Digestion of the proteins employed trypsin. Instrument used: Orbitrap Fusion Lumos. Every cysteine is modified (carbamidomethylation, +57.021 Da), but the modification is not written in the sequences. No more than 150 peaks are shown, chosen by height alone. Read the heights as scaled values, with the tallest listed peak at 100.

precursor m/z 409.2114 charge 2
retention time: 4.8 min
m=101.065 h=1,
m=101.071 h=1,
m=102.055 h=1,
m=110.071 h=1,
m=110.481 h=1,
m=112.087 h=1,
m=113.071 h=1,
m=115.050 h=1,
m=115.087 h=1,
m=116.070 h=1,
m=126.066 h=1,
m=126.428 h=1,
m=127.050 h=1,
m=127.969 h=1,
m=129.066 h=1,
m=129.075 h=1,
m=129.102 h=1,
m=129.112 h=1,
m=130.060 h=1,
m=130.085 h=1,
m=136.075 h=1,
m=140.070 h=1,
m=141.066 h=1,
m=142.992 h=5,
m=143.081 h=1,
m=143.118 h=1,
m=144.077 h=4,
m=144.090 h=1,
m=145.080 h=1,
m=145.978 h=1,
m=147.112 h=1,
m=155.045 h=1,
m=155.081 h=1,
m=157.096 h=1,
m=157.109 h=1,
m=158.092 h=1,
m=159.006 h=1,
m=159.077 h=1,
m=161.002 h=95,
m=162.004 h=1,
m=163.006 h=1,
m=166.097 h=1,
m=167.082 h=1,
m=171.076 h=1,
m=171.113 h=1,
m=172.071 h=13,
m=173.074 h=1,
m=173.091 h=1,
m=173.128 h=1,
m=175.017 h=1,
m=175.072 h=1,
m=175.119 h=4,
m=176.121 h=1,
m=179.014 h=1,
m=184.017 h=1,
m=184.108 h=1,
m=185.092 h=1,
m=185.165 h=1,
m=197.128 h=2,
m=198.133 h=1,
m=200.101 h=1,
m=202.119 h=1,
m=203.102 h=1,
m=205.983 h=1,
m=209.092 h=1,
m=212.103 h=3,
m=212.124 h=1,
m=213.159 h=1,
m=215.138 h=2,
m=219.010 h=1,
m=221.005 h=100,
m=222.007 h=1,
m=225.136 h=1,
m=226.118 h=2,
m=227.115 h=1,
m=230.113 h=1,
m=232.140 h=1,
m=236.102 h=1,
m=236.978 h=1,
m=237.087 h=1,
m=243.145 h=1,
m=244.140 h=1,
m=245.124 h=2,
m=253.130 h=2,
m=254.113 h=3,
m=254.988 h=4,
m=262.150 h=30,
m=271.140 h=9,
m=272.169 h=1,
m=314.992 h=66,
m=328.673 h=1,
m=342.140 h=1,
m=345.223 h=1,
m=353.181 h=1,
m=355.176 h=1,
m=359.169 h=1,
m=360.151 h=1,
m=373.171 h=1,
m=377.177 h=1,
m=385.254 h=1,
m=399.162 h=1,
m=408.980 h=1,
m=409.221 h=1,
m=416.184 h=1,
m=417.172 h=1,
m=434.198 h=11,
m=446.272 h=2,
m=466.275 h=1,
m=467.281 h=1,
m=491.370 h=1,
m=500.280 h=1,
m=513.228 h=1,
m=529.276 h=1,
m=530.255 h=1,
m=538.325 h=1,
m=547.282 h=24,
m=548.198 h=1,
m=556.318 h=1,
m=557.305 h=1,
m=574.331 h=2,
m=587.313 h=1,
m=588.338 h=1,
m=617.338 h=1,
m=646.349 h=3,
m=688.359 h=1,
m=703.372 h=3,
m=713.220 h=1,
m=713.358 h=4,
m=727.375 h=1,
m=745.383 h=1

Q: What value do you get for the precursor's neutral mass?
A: By the relation M = (m/z − 1.00728) × 2, M is 816.408 Da.

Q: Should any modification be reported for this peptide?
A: No, none to report.

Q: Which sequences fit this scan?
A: NGVLGDSR - confident, 99%

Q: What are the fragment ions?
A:
- y2, 262.150
- y5, 547.282
- b2, 172.071
- y4, 434.198
- b3, 271.140
- a2, 144.077
- y1, 175.119
- y6, 646.349
- b3-NH3, 254.113
- y7, 703.372
- b3-H2O, 253.130
- y2-NH3, 245.124
- y4-NH3++, 209.092
- y1-NH3, 158.092
- y5-NH3, 530.255
- y4-NH3, 417.172
- y3, 377.177
- a3, 243.145
- y5-H2O, 529.276
- b2 iso1, 173.074
- y3-NH3, 360.151
- y2-H2O, 244.140
- int LGDS, 373.171
- b2-NH3, 155.045
- Imm-R-NH3, 112.087
- y3-H2O, 359.169
- Imm-R, 129.112
- y1 iso1, 176.121
- a2 iso1, 145.080
- y1-H2O, 157.109
- y4-H2O, 416.184

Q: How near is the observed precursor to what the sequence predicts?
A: Error in ppm: -0.9 (calculated m/z 409.2118).

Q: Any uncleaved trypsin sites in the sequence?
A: There are none.

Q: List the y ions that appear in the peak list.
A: y1, y2, y3, y4, y5, y6 and y7.

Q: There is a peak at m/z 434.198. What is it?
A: m/z 434.198, ion y4, the last 4 residues (GDSR), charge 1+.